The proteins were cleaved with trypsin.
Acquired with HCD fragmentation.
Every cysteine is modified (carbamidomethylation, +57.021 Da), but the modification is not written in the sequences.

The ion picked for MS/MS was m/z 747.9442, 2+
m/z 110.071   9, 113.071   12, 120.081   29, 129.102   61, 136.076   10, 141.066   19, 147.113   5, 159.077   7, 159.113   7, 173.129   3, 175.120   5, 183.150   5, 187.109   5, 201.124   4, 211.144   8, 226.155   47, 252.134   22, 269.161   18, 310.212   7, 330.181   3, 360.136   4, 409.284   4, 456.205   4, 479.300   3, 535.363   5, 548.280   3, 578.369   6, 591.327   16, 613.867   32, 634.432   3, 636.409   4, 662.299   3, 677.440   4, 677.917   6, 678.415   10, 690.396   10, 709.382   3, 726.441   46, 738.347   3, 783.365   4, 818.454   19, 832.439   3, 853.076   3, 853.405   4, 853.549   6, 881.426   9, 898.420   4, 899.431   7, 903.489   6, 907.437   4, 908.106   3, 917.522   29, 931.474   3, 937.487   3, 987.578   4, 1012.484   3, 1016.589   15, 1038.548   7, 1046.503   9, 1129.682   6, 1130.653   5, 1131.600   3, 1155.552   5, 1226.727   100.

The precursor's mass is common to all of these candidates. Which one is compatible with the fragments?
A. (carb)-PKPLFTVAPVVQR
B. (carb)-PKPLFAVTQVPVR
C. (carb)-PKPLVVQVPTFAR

(carb)-PKPLVVQVPTFAR, labeled C. Matched b and y ions by option: 9 for A, 9 for B and 15 for C.

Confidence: confident, 99%
Fragment ions:
  113.071 a1
  120.081 immonium F
  141.066 b1
  175.120 y1
  183.150 int(PL-CO)
  211.144 int(PL)
  226.155 int(KP)
  252.134 b2-NH3
  269.161 b2
  310.212 int(PLV)
  409.284 int(PLVV)
  479.300 b4
  578.369 b5
  591.327 y5
  613.867 y11++
  636.409 int(PLVVQV)
  677.440 b6
  677.917 y12++
  678.415 y12++ iso1
  690.396 y6
  818.454 y7
  917.522 y8
  1016.589 y9
  1129.682 y10
  1226.727 y11